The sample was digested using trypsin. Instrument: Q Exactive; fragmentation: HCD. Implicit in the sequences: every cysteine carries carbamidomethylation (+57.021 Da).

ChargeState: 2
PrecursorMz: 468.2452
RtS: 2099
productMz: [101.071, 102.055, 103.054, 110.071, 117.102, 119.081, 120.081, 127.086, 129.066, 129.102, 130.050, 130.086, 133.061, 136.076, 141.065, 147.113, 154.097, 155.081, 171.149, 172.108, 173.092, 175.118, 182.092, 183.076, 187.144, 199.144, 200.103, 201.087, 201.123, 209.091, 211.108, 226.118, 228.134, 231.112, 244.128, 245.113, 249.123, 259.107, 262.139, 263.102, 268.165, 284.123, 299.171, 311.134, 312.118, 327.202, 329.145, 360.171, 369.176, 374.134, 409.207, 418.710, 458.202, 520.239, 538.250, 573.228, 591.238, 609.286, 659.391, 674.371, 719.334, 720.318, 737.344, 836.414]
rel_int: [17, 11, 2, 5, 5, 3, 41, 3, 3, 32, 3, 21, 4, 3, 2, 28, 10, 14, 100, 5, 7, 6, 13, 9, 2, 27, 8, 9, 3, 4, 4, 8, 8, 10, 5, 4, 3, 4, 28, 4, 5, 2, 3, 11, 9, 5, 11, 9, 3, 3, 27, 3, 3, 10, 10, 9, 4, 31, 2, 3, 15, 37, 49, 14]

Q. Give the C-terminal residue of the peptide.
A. Lysine (K)

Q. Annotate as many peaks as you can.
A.
147.113 → y1 +K
262.139 → y2 +D
409.207 → y3 +F
538.250 → y4 +E
609.286 → y5 +A
737.344 → y6 +Q
369.176 → y6(2+)
836.414 → y7 +V
418.710 → y7(2+)
199.144 → b2 +VV
327.202 → b3 +Q
129.102 → y1-H2O
130.086 → y1-NH3
244.128 → y2-H2O
245.113 → y2-NH3
520.239 → y4-H2O
719.334 → y6-H2O
720.318 → y6-NH3
360.171 → y6-H2O(2+)
171.149 → a2
172.108 → int QA-CO
173.092 → int AE-CO
183.076 → int AE-H2O
200.103 → int QA
201.087 → int AE
228.134 → int VQ
263.102 → int FD
299.171 → int VQA
311.134 → int QAE-H2O
329.145 → int QAE
101.071 → imm. Q
102.055 → imm. E
120.081 → imm. F

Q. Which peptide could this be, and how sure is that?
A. VVQAEFDK - high

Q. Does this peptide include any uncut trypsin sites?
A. None present.

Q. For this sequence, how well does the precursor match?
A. The calculated m/z comes out at 468.2453, for an error of -0.2 ppm.

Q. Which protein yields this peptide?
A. BMA-ERP-1, isoform g (Bma-erp-1, A0A1I9G297), residues 289 to 296 (not unique: other genes encoding it, 1).